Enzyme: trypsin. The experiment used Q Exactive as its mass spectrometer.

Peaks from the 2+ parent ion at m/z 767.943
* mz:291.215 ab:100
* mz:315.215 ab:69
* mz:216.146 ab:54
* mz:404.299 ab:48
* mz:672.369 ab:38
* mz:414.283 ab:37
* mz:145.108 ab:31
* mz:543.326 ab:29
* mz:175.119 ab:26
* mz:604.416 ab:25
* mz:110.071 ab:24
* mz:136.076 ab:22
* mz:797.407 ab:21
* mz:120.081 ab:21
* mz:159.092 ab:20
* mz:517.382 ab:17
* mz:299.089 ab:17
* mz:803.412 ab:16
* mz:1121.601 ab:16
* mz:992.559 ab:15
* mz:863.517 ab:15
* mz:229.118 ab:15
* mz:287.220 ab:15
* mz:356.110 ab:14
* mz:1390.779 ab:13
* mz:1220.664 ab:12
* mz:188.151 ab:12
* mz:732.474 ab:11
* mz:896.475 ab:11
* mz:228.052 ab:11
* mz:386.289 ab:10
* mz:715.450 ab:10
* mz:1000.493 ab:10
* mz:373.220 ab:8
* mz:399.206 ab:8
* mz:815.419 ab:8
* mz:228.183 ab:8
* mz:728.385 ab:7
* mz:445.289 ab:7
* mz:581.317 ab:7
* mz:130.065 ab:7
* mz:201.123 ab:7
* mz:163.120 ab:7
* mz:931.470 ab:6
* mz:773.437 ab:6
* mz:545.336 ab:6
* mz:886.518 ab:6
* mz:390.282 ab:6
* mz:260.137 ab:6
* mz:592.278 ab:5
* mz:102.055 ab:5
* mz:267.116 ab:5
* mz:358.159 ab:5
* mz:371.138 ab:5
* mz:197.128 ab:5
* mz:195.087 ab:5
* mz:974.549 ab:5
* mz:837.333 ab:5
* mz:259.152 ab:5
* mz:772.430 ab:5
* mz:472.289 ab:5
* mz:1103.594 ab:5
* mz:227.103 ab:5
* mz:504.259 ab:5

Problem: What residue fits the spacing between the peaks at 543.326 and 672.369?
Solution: The distance between the peaks is 129.043, which fits the residue mass of glutamate (E), 129.043.

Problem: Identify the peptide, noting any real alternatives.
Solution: (itraq4)-AVVEEMQSLLK(itraq4)
Posterior probability: 0.99
Other contenders: none

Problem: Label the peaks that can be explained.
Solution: 291.22 = y1; 404.30 = y2; 517.38 = y3; 604.42 = y4; 732.47 = y5; 863.52 = y6; 992.56 = y7; 1121.60 = y8; 1220.66 = y9; 216.15 = b1; 315.22 = b2; 414.28 = b3; 543.33 = b4; 672.37 = b5; 803.41 = b6; 931.47 = b7; 715.45 = y5-NH3; 974.55 = y7-H2O; 1103.59 = y8-H2O; 1000.49 = b8-H2O; 188.15 = a1; 287.22 = a2; 386.29 = a3; 201.12 = int(SL); 229.12 = int(VE); 358.16 = int(VEE); 102.06 = E immonium; 145.11 = cleaved tag